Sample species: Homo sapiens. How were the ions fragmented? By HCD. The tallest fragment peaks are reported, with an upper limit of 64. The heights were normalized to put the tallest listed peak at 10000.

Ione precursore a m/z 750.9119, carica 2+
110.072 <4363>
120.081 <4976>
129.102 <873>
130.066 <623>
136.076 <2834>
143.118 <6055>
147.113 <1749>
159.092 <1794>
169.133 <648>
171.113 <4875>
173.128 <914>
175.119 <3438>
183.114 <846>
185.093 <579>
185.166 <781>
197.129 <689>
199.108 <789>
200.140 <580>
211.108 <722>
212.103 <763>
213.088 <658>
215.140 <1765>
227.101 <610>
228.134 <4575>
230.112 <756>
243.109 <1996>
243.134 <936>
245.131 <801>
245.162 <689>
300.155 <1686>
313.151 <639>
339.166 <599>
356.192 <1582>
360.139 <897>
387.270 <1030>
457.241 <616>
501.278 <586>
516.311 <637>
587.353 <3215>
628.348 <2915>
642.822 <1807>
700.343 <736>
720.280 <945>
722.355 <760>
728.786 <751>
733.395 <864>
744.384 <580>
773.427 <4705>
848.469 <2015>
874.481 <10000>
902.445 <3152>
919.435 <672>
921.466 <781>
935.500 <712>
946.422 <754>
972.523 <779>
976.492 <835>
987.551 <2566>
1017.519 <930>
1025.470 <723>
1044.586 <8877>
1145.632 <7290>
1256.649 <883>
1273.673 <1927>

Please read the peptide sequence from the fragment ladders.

Precursor (2+) at m/z 750.9119: neutral mass 1499.809 Da.

Starting from water plus a proton (19.018), the y series reads from the C-terminus:
y1 175.119: +156.101 = R
y3 387.270: +212.151 = a mass that would fit L/I + V
y4 516.311: +129.041 = E
y5 587.353: +71.042 = A
y6 773.427: +186.074 = W
y7 874.481: +101.054 = T
y8 987.551: +113.070 = L/I
y9 1044.586: +57.035 = G
y10 1145.632: +101.046 = T
y11 1273.673: +128.041 = Q
End of the y ladder to MH+: 227.14 = a mass that would fit A + R, or K + V, or L/I + N, or Q + V

b ladder, read from the N-terminal end, beginning with a proton (1.007):
b2 228.134: +227.127 = a mass that would fit A + R, or L/I + N, or Q + V
b3 356.192: +128.058 = Q
b4 457.241: +101.049 = T

Putting the steps together: {227.127}QTGLTWAE{212.151}R. This is not a full sequence. Any L could be I.

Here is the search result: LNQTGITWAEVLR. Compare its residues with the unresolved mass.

The gap of 227.127 is LN, calculated 227.127.
The gap of 212.151 is VL, calculated 212.152.
The peptide's calculated mass is 1499.810 Da.

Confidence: 99%
Assigned peaks:
int. GI-CO: 143.12
imm W: 159.09
int. GI: 171.11
y1: 175.12
int. IT-H2O: 197.13
a2: 200.14
b2-NH3: 211.11
int. QT-H2O: 212.10
int. IT: 215.14
b2: 228.13
int. QT: 230.11
int. NQ: 243.11
int. AEV: 300.16
b3-NH3: 339.17
b3: 356.19
y3: 387.27
b4: 457.24
y4: 516.31
y5: 587.35
y11-H2O++: 628.35
y6: 773.43
y7: 874.48
y8: 987.55
y9: 1044.59
y10: 1145.63
y11-NH3: 1256.65
y11: 1273.67